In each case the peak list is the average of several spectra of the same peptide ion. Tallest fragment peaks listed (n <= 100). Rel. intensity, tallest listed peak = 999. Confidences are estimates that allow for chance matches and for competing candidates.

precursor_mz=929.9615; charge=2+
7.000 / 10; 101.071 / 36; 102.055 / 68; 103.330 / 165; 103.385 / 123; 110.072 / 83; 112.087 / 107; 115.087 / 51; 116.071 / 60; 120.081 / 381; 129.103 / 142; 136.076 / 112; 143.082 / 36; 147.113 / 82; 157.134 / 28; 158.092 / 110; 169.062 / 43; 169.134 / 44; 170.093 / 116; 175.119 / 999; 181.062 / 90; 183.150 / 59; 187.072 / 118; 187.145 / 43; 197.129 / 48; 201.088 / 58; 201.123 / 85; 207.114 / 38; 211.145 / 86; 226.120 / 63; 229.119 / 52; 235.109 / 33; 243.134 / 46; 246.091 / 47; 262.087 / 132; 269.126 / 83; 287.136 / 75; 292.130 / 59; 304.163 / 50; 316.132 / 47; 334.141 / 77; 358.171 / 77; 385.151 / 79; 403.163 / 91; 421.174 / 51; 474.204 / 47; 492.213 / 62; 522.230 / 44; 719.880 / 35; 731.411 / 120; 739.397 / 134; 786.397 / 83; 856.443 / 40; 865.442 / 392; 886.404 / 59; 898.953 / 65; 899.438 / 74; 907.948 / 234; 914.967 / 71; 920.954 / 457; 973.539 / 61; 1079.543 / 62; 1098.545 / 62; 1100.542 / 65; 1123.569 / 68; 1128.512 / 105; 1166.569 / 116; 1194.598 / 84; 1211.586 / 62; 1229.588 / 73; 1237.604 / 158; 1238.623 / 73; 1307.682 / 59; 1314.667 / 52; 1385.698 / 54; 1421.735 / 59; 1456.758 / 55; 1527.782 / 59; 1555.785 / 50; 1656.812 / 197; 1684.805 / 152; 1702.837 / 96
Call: EGFSALASTIETLAAAER and a sodium ion in place of a proton (+21.982 Da), position not fixed by the fragments
Confidence: very high
Source protein: Histidinol dehydrogenase (hisD, P06988); Species: Escherichia coli
Assigned peaks: 175.119 = y1, 920.954 = precursor-H2O²⁺, 865.442 = y17²⁺, 120.081 = imm(F), 1656.812 = a17, 1237.604 = y12-NH3, 1684.805 = b17, 731.411 = y7, 187.072 = b2, 1166.569 = y11-NH3, 158.092 = y1-NH3, 112.087 = imm(R-NH3), 1128.512 = b11, 403.163 = b4-H2O, 334.141 = b3, 358.171 = y3-NH3, 287.136 = y2-NH3, 1229.588 = b12, 1238.623 = y12-NH3 isotope, 102.055 = a1, 1100.542 = a11, 1079.543 = y10-NH3, 492.213 = b5, 1211.586 = b12-H2O, 1527.782 = a16, 1421.735 = y14-NH3, 292.130 = internal GFS, 201.088 = internal AE, 115.087 = internal AA-CO, 421.174 = b4, 304.163 = y2, 1555.785 = b16, 474.204 = b5-H2O, 316.132 = b3-H2O, 169.062 = b2-H2O, 856.443 = y17-H2O²⁺, 207.114 = internal FS-CO, 143.082 = internal AA, 719.880 = y14²⁺, 235.109 = internal FS

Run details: Material from Escherichia coli was analysed. Dissociation method: HCD.